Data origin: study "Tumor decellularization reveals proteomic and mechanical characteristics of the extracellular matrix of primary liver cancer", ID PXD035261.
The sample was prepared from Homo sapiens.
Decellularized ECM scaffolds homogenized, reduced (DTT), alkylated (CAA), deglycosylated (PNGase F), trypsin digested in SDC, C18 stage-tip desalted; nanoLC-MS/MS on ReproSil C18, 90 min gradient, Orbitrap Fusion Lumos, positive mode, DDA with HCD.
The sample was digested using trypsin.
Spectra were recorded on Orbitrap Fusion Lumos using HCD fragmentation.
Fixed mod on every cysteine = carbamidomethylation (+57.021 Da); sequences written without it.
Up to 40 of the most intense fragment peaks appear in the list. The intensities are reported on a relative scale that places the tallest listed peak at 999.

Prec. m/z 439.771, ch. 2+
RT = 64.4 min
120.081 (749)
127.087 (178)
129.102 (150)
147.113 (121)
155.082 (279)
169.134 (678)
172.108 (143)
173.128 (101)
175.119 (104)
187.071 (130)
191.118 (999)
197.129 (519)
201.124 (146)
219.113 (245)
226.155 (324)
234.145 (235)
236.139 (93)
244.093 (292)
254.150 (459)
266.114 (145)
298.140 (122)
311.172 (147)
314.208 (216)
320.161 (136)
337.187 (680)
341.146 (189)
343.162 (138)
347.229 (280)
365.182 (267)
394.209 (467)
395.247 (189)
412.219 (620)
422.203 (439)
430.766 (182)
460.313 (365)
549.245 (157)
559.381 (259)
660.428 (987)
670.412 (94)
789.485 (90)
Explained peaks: 147.113 [y1 +K]; 234.145 [y2 +S]; 347.229 [y3 +L]; 460.313 [y4 +I]; 559.381 [y5 +V]; 660.428 [y6 +T]; 219.113 [b2 +AF]; 320.161 [b3 +T]; 129.102 [y1-H2O]; 789.485 [y7-H2O]; 395.247 [y7-H2O++]; 191.118 [a2]; 430.766 [precursor-H2O++]; 314.208 [TVI internal]; 120.081 [F immonium]
Likeliest peptide: AFTVILSK [99%]
Modifications: none
Theoretical neutral mass: 877.5273 Da
Share of listed intensity explained: 43%
Bonds covered: 6 of 7
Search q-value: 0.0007
From protein: Collagen alpha-1(X) chain (COL10A1, Q03692)
Residues: 553-560
Organism: Homo sapiens
Peptide ends: one end was not made by the enzyme
Residues the ladder does not order: A1-F2